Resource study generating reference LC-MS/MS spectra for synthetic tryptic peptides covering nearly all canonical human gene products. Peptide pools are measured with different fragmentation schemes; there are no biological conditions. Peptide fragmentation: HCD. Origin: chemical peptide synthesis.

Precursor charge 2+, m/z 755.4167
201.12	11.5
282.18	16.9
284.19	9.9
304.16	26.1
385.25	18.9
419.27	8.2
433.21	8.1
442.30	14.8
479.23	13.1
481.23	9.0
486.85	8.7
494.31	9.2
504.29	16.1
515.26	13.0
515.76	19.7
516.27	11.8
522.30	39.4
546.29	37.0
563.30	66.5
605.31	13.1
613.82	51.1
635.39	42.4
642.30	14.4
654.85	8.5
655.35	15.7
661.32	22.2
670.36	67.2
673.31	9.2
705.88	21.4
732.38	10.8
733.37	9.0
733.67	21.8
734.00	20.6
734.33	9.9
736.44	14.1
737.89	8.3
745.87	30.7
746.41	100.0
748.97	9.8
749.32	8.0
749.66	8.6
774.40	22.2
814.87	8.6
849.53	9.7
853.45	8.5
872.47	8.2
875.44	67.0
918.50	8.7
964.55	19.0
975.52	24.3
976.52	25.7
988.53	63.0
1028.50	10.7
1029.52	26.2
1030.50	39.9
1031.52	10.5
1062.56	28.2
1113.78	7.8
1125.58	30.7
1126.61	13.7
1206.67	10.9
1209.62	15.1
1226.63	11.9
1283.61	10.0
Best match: VALTHLTLDLEER 99%
Chemical formula: C66H112N18O22
Calculated mass: 1508.8199 Da
Share of listed intensity explained: 60%
Residues the ladder does not order: E12-R13
Annotated peaks: 284.19 b3; 304.16 y2; 385.25 b4; 433.21 y3; 494.31 a5; 504.29 b5-H2O; 522.30 b5; 546.29 y4; 563.30 y9++; 605.31 y10-NH3++; 613.82 y10++; 635.39 b6; 661.32 y5; 670.36 y11++; 705.88 y12++; 736.44 b7; 746.41 precursor-H2O++; 774.40 y6; 849.53 b8; 875.44 y7; 964.55 b9; 988.53 y8; 1125.58 y9; 1206.67 b11; 1209.62 y10-NH3; 1226.63 y10